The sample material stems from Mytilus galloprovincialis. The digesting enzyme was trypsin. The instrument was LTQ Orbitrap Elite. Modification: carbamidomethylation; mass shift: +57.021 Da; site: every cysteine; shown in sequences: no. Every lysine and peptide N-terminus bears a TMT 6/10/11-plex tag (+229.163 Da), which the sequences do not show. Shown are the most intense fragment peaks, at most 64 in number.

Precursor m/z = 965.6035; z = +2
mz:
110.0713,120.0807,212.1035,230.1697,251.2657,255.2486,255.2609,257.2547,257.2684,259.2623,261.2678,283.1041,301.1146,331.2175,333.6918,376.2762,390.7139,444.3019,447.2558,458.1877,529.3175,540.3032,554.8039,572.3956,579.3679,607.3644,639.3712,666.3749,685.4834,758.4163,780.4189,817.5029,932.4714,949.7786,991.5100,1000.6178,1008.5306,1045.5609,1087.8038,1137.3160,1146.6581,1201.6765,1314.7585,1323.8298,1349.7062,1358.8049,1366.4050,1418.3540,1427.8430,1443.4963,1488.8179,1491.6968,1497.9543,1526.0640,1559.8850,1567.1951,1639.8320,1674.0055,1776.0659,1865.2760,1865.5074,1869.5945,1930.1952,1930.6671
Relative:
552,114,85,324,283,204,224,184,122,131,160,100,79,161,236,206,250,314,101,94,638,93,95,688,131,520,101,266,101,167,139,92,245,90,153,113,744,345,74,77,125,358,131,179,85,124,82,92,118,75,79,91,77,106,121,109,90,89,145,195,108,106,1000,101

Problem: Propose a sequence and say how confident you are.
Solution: TLYPLLSEVIPVK
Confidence: firm

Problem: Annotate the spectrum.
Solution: prec at 1930.1952; y(3) at 572.3956; b(3) at 607.3644; tag ion at 230.1697; b(2) at 444.3019; y(1) at 376.2762; y(10) at 1323.8298; b(1) at 331.2175; a(3) at 579.3679; b(8) at 1146.6581; b(10) at 1358.8049; y(7) at 1000.6178; internal-PLLSEV at 639.3712; y(4) at 685.4834; internal-PLLSE at 540.3032; b(5) at 817.5029